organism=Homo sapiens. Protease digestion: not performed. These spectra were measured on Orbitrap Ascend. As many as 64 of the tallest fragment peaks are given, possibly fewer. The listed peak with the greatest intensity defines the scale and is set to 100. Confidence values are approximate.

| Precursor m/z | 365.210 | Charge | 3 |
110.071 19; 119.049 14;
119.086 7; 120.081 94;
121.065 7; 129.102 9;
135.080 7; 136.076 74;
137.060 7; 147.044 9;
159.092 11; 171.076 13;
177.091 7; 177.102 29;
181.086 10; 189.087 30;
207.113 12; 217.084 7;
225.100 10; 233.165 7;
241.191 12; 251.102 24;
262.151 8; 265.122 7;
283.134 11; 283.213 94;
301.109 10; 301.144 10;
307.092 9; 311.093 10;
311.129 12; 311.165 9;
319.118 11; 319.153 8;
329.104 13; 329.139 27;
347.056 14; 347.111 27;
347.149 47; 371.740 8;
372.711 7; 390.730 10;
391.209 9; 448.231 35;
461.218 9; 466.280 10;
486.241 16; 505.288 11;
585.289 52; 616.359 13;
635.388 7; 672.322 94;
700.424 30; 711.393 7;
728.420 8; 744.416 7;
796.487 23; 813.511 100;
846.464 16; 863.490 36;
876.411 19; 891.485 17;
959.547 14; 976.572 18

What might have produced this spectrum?
  YARPKQFIA (90%)

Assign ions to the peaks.
120.081 = immonium F; 136.076 = immonium Y; 207.113 = a2; 372.711 = b6++; 391.209 = b3; 616.359 = b5; 744.416 = b6; 863.490 = a7; 891.485 = b7
Looks chimeric with: SEGFSHSRW/3 at m/z 364.83, with 217.084 = b2; 448.231 = y3; 585.289 = y4; 672.322 = y5; 876.411 = y7